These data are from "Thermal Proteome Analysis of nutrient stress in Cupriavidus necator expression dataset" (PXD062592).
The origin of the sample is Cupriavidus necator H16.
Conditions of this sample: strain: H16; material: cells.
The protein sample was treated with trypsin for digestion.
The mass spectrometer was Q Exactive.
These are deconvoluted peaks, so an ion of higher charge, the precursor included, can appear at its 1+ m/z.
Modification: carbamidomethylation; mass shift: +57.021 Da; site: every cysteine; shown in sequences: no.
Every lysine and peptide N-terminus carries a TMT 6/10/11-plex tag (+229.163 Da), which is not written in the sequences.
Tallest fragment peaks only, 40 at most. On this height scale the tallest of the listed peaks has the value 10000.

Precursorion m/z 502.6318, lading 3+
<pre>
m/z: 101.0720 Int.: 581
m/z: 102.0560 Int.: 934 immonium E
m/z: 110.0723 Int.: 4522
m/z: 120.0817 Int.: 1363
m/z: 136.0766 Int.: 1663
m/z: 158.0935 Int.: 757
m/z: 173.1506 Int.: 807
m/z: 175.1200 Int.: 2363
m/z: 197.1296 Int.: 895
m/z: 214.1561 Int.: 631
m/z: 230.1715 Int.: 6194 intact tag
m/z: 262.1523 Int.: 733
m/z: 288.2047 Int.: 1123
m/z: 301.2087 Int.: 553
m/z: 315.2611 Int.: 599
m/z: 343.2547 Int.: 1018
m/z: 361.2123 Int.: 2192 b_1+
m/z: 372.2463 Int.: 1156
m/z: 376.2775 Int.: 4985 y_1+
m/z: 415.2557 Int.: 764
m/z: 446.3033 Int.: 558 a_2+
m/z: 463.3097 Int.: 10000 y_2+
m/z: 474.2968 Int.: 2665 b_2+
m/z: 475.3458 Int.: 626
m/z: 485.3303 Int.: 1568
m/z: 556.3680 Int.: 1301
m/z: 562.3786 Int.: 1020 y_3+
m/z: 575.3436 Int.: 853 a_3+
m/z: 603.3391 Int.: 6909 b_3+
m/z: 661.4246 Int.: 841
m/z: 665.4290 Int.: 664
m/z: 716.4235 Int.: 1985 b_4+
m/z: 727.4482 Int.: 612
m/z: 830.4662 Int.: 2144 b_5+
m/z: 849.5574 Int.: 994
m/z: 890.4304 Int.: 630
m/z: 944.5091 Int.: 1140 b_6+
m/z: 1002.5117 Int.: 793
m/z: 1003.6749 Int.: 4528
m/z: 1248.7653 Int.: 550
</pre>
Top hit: MIEINNVSK
Match probability: 99%
Formula: C60[13C]8H118N14[15N]2O19S
Precursor error: +3.1 ppm
Backbone bonds with an ion: 8 of 8
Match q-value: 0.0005
Species: Cupriavidus necator